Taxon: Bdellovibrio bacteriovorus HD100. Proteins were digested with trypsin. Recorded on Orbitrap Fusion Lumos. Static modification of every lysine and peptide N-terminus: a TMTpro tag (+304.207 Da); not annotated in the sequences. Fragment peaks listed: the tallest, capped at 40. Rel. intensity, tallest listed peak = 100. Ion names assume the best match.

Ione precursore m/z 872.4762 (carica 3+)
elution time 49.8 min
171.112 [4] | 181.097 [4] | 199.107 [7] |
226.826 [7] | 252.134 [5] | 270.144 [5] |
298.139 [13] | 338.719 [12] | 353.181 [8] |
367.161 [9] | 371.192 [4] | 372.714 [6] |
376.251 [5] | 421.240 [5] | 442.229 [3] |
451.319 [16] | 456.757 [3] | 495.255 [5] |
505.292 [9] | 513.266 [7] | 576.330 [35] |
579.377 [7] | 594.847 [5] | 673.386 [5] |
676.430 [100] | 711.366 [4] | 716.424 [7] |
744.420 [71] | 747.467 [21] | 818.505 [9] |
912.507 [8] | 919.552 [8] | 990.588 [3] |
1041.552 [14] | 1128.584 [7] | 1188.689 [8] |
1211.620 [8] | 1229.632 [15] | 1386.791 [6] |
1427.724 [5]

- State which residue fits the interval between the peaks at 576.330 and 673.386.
  A difference of 97.056 is observed; it matches proline (P), residue mass 97.053.

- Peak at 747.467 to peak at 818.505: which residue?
  The gap comes to 71.038. The residue that fits is alanine (A), residue mass 71.037.

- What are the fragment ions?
  y3	676.430
b5	744.420
b3	576.330
y4	747.467
y1	451.319
b10	1229.632
b8	1041.552
internal EAP	298.139
y3++	338.719
y5	818.505
b2	505.292
y6	919.552
b7	912.507
y9	1188.689
b10-H2O	1211.620
internal TP	199.107
a5	716.424
internal PTATAA	513.266
b9	1128.584
y2	579.377
y11	1386.791
b1	376.251
b12	1427.724
internal PTA	270.144
internal PTA-H2O	252.134
b4	673.386
y9++	594.847
internal TP-CO	171.112
internal TPTA	371.192
internal TP-H2O	181.097
y7	990.588
internal PTATA	442.229

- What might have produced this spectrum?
  1) AEAPAPAESTPTPTATAAPQK | near certain, 99%

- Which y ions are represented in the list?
  y1, y2, y3, y4, y5, y6, y7, y9 and y11.